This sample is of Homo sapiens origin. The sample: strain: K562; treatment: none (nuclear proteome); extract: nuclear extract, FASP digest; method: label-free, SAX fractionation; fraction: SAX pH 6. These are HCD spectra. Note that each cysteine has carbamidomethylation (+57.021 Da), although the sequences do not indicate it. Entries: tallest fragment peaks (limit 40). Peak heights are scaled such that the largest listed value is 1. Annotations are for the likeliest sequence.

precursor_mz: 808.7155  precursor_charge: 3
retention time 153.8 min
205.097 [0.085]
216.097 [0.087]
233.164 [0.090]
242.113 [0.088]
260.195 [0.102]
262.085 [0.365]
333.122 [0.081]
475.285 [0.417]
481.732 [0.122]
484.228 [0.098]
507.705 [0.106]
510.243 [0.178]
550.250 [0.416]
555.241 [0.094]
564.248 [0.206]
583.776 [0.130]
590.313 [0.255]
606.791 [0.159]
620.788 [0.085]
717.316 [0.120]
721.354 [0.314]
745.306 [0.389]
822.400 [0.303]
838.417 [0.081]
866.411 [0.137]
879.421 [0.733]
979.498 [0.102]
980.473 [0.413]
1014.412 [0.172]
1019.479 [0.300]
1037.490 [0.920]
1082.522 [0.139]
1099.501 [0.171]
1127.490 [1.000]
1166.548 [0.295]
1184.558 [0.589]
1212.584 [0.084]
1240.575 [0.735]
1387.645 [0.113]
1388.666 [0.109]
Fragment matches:
| m/z | ion |
|---|---|
| 1127.490 | b10 |
| 1037.490 | y10 |
| 1240.575 | b11 |
| 879.421 | y8 |
| 1184.558 | y11 |
| 475.285 | y4 |
| 980.473 | y9 |
| 745.306 | b6 |
| 262.085 | b2 |
| 721.354 | y6 |
| 822.400 | y7 |
| 1019.479 | y10-H2O |
| 1166.548 | y11-H2O |
| 590.313 | y5 |
| 564.248 | b10²⁺ |
| 510.243 | y10-H2O²⁺ |
| 1014.412 | b9 |
| 1099.501 | a10 |
| 583.776 | y11-H2O²⁺ |
| 481.732 | y9-H2O²⁺ |
| 717.316 | a6 |
| 1387.645 | b12 |
| 507.705 | b9²⁺ |
| 260.195 | y2 |
| 484.228 | int AQFH |
| 555.241 | b10-H2O²⁺ |
| 216.097 | int SQ |
| 620.788 | b11²⁺ |
| 205.097 | int FG |
| 1212.584 | a11 |
| 333.122 | b3 |
Proposed peptides:
  TCAQFHPDGLIFGTGTMDSQIK (confidence 99%)
Modifications: only the fixed ones | Theoretical neutral mass: 2423.1250 Da | Precursor error: -0.1 ppm | Intensity explained: 87% | Species: Homo sapiens | Neutral mass: 2423.125 Da